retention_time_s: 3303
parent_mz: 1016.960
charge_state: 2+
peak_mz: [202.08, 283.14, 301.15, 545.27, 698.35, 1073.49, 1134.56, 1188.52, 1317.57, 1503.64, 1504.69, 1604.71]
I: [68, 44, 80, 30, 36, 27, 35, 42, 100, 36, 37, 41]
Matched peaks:
b2 202.08
b3-H2O 283.14
b3 301.15
y6 698.35
y10 1073.49
y11 1188.52
y12 1317.57
y15 1604.71
Assignment: NSVQTSVEDSSSNSQHQAK
Reliability: highly likely
PTMs: none
Elemental formula: C79H129N27O36
Calculated monoisotopic mass: 2031.9094 Da
Intensity explained: 76%
Bond coverage: 7 of 18
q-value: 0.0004
From protein: Probable ATP-dependent RNA helicase DDX20 (Ddx20, Q9JJY4)

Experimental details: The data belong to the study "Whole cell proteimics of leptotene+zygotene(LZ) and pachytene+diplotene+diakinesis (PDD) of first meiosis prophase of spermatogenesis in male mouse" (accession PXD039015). In terms of species, the sample is from Mus musculus. Digestion of the proteins employed trypsin. Acquisition details: instrument Q Exactive Plus, fragmentation HCD.